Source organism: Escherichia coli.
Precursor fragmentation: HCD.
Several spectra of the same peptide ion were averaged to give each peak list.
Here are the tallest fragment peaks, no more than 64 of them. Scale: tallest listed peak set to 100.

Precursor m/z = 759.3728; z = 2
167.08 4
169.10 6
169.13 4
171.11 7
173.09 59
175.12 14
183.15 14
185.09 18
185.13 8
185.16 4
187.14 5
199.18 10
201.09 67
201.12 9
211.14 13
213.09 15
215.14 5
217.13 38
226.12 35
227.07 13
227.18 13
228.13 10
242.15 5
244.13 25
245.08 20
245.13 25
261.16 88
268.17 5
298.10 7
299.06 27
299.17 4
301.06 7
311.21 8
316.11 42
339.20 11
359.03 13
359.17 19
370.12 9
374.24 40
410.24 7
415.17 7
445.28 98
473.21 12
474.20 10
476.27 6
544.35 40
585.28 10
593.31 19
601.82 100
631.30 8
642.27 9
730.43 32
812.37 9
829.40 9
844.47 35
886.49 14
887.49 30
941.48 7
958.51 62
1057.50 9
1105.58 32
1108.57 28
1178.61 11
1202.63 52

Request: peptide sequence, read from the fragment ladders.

The neutral mass is 1516.731 Da for the 2+ precursor at m/z 759.3728.

y ions, from the C-terminus, starting at water plus a proton (19.018):
y2 261.16: +242.14 = tentatively E + L/I, or K + N, order unknown
y3 374.24: +113.08 = L/I
y4 445.28: +71.04 = A
y5 544.35: +99.07 = V
y6 730.43: +186.08 = W
y7 844.47: +114.04 = N
y8 958.51: +114.04 = N
y9 1105.58: +147.07 = F
y10 1202.63: +97.05 = P
The gap from the last y ion to the whole peptide (MH+) is 315.11, which corresponds to tentatively E + W, order unknown

b ladder as read from the N-terminus, with a proton (1.007) as the base:
b2 201.09: +200.08 = tentatively A + E, order unknown
b3 316.11: +115.02 = D

That gives <200.08>DPFNNWVAL<242.14>; these steps do not settle the rest. Each L may be isoleucine.

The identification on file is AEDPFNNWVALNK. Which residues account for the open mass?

200.08 = AE (calculated 200.080)
242.14 = NK (calculated 242.138)
Peptide mass: 1516.731 Da (calculated).

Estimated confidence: 99%
Labelled peaks:
  171.11 internal VA
  173.09 a2
  185.09 internal DP-CO
  185.13 internal AL
  201.09 b2
  213.09 internal DP
  217.13 internal PF-CO
  227.07 internal ED-H2O
  228.13 internal LN
  244.13 y2-NH3
  245.08 internal ED
  245.13 internal PF
  261.16 y2
  298.10 b3-H2O
  299.17 internal ALN
  316.11 b3
  359.17 internal PFN
  374.24 y3
  415.17 internal NNW
  445.28 y4
  473.21 internal PFNN
  474.20 internal DPFN
  544.35 y5
  593.31 y10-NH3(2+)
  601.82 y10(2+)
  730.43 y6
  844.47 y7
  941.48 y8-NH3
  958.51 y8
  1105.58 y9
  1202.63 y10